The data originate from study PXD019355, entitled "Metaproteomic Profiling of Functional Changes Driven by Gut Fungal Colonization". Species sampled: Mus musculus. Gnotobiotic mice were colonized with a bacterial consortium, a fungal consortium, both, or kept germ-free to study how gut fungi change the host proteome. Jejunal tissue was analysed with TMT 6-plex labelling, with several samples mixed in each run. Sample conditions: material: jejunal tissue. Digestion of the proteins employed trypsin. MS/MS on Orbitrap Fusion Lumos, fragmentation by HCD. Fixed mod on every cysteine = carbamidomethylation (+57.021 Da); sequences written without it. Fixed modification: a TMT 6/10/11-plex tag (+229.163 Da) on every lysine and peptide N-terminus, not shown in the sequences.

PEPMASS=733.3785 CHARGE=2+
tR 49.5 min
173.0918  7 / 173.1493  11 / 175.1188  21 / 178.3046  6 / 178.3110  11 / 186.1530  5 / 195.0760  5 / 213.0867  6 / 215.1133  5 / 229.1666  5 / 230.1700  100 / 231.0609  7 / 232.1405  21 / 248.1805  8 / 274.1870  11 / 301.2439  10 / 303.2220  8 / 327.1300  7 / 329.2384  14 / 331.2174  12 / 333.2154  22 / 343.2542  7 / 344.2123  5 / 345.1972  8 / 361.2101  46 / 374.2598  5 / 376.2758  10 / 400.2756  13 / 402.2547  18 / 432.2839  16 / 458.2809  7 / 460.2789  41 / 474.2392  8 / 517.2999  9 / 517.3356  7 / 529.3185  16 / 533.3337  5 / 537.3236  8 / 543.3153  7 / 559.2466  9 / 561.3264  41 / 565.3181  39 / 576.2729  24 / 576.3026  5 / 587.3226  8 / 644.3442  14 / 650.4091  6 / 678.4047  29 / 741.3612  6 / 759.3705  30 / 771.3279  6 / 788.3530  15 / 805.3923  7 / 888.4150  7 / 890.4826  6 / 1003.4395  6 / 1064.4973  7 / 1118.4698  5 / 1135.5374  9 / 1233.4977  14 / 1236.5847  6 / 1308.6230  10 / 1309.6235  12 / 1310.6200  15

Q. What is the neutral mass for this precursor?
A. Mass (neutral) 1464.742 Da, computed as (m/z − 1.00728) × 2.

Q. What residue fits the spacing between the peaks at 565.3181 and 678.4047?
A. A gap of 113.0866 fits leucine or isoleucine (L/I), residue mass 113.0841.

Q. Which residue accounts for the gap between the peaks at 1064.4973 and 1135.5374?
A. Difference 71.0401, in line with alanine (A) (residue mass 71.0371).

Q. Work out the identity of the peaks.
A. 175.1188: y1 | 215.1133: y2-NH3 | 230.1700: intact tag | 232.1405: y2 | 303.2220: a1 | 327.1300: internal-PDN | 331.2174: b1 | 374.2598: a2 | 402.2547: b2 | 537.3236: a3 | 559.2466: y5-NH3 | 565.3181: b3 | 576.2729: y5 | 650.4091: a4 | 678.4047: b4 | 771.3279: y7-NH3 | 788.3530: y7 | 890.4826: b6 | 1064.4973: y9 | 1135.5374: y10

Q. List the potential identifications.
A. TAYLPDNTEGR, 0.99

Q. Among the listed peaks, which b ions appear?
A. b1, b2, b3, b4 and b6.

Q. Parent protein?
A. E3 ubiquitin-protein ligase DTX3L (Dtx3l, Q3UIR3), residues 669 to 679.

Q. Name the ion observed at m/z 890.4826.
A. m/z 890.4826 is assigned as b6, that is, the first 6 residues (TAYLPD), charge 1+.

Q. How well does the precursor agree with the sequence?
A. The m/z should be 733.3779 in theory, so the error is +0.9 ppm.